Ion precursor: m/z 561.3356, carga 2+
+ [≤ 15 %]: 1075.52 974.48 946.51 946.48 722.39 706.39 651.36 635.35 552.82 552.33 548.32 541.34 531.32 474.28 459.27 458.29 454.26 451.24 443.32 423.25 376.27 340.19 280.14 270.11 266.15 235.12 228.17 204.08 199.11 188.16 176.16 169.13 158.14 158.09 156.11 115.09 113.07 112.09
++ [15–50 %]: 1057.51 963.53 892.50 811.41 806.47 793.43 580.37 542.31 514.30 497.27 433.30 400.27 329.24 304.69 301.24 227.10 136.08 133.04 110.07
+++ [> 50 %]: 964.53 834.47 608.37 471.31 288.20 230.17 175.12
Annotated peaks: y1 = 175.12, y2 = 288.20, y4 = 514.30, y5 = 651.36, y6 = 722.39, y7 = 793.43, b1 = 329.24, b2 = 400.27, b3 = 471.31, b4 = 608.37, b4++ = 304.69, b6 = 834.47, b7++ = 474.28, y1-NH3 = 158.09, y4-NH3 = 497.27, a1 = 301.24, a3 = 443.32, a4 = 580.37, a6 = 806.47, parent-H2O++ = 552.33, parent-NH3++ = 552.82, internal PE-CO = 199.11, internal PE = 227.10, internal HP = 235.12, internal AAH = 280.14, internal PEL = 340.19, imm H = 110.07, imm R-NH3 = 112.09, whole tag = 230.17
Shortlist: {"[TMT6plex]-VAAHPELR": 0.99}
Mods: a TMT 6/10/11-plex tag on the N-terminus; Elemental formula: C47[13C]4H85N14[15N]O13; Monoisotopic mass: 1120.6556 Da; Explained intensity: 62%; Bonds covered: 6 of 7; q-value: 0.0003; Order taken from the database: P5-E6

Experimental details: Sample origin: Nematostella vectensis. Recorded for this sample: material: decellularized mesoglea (extracellular matrix). Digest: trypsin. The experiment used Q Exactive as its mass spectrometer.